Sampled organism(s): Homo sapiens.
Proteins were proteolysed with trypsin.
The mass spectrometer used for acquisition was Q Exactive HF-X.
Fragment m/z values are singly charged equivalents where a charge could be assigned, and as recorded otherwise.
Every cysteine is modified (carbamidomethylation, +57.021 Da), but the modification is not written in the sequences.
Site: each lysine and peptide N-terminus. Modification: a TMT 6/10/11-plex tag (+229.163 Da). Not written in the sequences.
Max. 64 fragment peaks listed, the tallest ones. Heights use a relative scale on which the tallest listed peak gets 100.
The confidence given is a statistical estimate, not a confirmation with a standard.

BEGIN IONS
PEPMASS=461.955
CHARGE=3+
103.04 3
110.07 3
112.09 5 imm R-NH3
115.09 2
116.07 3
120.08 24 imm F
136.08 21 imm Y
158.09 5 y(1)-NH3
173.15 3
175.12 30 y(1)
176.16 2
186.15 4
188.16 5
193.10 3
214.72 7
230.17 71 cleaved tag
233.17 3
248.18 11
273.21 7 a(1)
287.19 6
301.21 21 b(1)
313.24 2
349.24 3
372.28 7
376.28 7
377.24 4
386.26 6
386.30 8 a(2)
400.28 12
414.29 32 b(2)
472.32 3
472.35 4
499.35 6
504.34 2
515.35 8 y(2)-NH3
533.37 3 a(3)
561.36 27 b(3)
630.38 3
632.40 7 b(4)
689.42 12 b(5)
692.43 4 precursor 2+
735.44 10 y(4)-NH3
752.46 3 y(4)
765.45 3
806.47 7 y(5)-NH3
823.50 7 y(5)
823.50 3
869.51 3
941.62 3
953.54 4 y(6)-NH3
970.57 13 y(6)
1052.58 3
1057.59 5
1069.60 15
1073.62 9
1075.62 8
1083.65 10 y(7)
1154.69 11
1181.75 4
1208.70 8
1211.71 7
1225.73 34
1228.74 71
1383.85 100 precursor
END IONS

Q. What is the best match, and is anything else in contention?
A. AIFAGYKR, probability 99%

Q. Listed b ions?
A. b1, b2, b3, b4 and b5.